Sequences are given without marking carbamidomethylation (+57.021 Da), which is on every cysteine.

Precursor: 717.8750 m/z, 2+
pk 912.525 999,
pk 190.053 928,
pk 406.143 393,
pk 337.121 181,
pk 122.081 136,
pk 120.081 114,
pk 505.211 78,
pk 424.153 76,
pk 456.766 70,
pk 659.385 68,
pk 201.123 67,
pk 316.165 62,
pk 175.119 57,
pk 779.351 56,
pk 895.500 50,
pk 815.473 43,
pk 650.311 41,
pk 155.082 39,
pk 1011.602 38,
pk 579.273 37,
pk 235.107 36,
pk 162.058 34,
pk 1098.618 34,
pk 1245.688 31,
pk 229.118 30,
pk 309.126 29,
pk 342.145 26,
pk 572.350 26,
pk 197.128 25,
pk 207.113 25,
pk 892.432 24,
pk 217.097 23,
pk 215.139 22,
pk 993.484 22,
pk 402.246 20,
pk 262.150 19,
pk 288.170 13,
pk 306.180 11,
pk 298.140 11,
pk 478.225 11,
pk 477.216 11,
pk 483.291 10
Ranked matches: {"(ac)-M(ox)FSVPGVSGILNR": 0.99}
PTMs: acetylation on the N-terminus and oxidation on M1
Calculated mass: 1433.7337 Da
Intensity explained: 85%
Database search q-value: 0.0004
Labelled peaks: y1 +R 175.119, y3 +LN 402.246, y5 +GI 572.350, y6 +S 659.385, y8 +GV 815.473, y9 +P 912.525, y9++ 456.766, y10 +V 1011.602, y11 +S 1098.618, y12 +F 1245.688, b1 +(ac)-M(ox) 190.053, b2 +F 337.121, b3 +S 424.153, y9-NH3 895.500, b3-H2O 406.143, b4-H2O 505.211, a1 162.058, a2 309.126, int PG 155.082, int VP 197.128, int FS-CO 207.113, int FS-H2O 217.097, int FS 235.107, imm. F 120.081

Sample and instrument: The peptides result from digestion with trypsin. Instrument = Q Exactive HF.